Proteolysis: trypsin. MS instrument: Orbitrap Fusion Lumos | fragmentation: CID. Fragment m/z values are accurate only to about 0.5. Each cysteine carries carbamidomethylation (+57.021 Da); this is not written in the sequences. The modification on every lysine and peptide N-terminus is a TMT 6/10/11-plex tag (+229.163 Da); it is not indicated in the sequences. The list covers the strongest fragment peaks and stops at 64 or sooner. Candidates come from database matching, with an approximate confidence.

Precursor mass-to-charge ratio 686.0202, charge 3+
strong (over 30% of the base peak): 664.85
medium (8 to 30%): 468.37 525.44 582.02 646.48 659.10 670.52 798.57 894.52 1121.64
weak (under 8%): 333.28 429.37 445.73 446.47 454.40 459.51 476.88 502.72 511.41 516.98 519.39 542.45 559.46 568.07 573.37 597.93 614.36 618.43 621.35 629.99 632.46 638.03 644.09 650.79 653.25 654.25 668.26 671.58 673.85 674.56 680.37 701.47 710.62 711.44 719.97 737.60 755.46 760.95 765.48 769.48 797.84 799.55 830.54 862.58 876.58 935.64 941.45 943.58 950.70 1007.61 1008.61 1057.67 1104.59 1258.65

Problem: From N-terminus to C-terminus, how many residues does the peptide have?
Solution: Peptide length = 16 residues.

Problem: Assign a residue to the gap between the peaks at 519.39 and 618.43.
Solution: The two peaks differ by 99.04; this matches valine (V), residue mass 99.07.

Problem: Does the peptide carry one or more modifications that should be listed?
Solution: Yes. The peptide carries the following: oxidation on M10.

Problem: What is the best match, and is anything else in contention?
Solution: AQLQQHNLEM[Oxidation]VGEGTR, very strong

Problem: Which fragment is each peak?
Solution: 333.28 y3; 429.37 b2; 468.37 b6++; 519.39 y5; 525.44 b3-NH3 or b7++; 542.45 b3; 582.02 b8++; 618.43 y6; 629.99 y11++; 646.48 b9++; 670.52 b4; 671.58 b4 13C; 719.97 b10++; 765.48 y7; 769.48 b11++; 798.57 b5; 799.55 b5 13C; 862.58 b13++; 894.52 y8; 935.64 b6; 1007.61 y9; 1008.61 y9 13C; 1121.64 y10; 1258.65 y11

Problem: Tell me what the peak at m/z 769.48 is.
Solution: Ion: b11++. m/z: 769.48. Corresponds to the first 11 residues (AQLQQHNLEMV), charge 2+.